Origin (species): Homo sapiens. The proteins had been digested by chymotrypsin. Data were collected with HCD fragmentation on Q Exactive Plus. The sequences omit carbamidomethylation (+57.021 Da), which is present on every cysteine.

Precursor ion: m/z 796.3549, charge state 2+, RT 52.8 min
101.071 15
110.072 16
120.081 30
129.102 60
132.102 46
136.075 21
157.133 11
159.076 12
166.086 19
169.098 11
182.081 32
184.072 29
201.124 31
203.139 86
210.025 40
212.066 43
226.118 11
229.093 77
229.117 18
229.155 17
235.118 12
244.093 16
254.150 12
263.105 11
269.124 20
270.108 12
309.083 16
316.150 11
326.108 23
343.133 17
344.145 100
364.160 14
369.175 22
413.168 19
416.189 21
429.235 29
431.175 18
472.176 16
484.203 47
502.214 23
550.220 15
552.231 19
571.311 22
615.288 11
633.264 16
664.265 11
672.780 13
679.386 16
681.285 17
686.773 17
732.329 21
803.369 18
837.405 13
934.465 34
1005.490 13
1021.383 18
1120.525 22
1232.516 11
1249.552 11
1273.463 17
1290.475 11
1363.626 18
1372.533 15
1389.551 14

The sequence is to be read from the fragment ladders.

Precursor m/z 796.3549 at 2+ works out to 1590.695 Da neutral mass.

We read the y series from the C-terminus, starting from water plus a proton (19.018):
y1 132.102: +113.084 = L/I
y2 203.139: +71.037 = A
y(n) 571.311: +368.172 = a gap, left open
y(n) 837.405: +266.094 = a gap, perhaps E + H
y(n) 934.465: +97.060 = P
y(n) 1005.490: +71.025 = A
y(n) 1120.525: +115.035 = D
y(n) 1249.552: +129.027 = E
Interval from the last y ion to the full peptide (MH+): 342.15 = a gap, left open

b series, reading in from the N-terminus, initial value a proton (1.007):
b2 229.093: +228.086 = a gap, perhaps M + P, or N + N
b3 343.133: +114.040 = N
b4 472.176: +129.043 = E
b(n) 1021.383: +549.207 = a gap, left open
b(n) 1290.475: +269.092 = a gap, left open
b(n) 1389.551: +99.076 = V
From the final b ion to the whole peptide (MH+ minus water): 184.14 = a gap, perhaps A + L/I

Sequence with mass gaps: [228.086]NEDAP[266.094][269.092]VAL. L is written for L/I.

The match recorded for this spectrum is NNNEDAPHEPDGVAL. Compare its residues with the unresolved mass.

228.086 Da is NN, whose residues add up to 228.086.
266.094 Da is HE, whose residues add up to 266.102.
269.092 Da is PDG, whose residues add up to 269.101.
Its calculated mass is 1590.691 Da, and the precursor gives 1590.695.

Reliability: high
Peaks accounted for: y1 132.102, y2 203.139, y6 571.311, y8 837.405, y9 934.465, y10 1005.490, y11 1120.525, y12 1249.552, y13 1363.626, b2 229.093, b3 343.133, b4 472.176, b9 1021.383, b12 1290.475, b13 1389.551, b2-NH3 212.066, b3-NH3 326.108, b12-NH3 1273.463, b13-NH3 1372.533, b13-NH3++ 686.773, PDG internal 270.108, PHE internal 364.160, PDGV internal 369.175, PHEPDG internal 633.264, H immonium 110.072